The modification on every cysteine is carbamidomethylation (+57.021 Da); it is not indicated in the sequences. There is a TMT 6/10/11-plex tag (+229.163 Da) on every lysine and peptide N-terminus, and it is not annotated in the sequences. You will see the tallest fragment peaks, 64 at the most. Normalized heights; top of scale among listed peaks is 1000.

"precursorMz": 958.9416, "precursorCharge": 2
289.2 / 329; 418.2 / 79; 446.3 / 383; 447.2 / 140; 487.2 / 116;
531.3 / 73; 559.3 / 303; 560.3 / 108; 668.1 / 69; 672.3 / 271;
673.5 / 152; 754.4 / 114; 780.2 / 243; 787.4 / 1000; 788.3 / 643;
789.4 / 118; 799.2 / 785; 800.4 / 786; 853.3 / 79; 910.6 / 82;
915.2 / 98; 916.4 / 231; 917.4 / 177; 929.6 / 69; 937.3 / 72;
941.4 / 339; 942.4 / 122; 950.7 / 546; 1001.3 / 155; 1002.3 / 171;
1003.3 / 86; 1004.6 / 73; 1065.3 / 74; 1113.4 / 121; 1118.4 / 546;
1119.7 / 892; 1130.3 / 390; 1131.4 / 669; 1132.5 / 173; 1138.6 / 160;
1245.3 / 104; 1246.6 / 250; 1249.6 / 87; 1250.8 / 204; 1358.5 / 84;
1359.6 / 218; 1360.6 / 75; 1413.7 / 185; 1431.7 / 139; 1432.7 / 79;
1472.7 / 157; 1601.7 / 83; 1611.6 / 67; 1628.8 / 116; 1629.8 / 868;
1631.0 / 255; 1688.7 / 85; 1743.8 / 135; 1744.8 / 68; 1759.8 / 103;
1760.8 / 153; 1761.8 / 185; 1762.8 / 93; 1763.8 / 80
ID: SEILDESDMYTDNR (confident, 99%)
Modifications: only the fixed ones
Elemental formula: C76[13C]4H126N19[15N]O32S
Calculated mass: 1915.8672 Da
Share of listed intensity explained: 46%
Backbone bonds with an ion: 8 of 13
Protein match: Metal transporter CNNM4 (CNNM4, Q6P4Q7)
Order taken from the database: S1-E2, S7-D8, Y10-D12, N13-R14
Fragment matches: 787.4 (b5); 799.2 (y6); 788.3 (b5 iso1); 950.7 (p-NH3++); 1118.4 (b8); 1130.3 (y9); 446.3 (b2); 289.2 (a1 or y2); 559.3 (b3); 672.3 (b4); 916.4 (b6); 1001.3 (y8); 673.5 (b4 iso1); 447.2 (b2 iso1); 1113.4 (y9-NH3); 487.2 (y4-H2O); 1628.8 (b12); 560.3 (b3 iso1); 1245.3 (y10); 1249.6 (b9); 1358.5 (y11); 418.2 (a2); 531.3 (a3); 668.1 (y5); 1611.6 (b12-NH3)

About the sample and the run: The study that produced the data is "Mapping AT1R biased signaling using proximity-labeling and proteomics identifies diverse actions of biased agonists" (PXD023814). The material is from Homo sapiens. Sample details: material: cells (streptavidin-enriched proximity-labeled proteins); genotype: doxycycline-inducible AT1R-APEX overexpression; extract: biotin-streptavidin enrichment; method: TMT multiplexed labeling, Orbitrap. Cleaved with trypsin. Ion dissociation was performed by CID. Fragment m/z values are accurate only to about 0.5.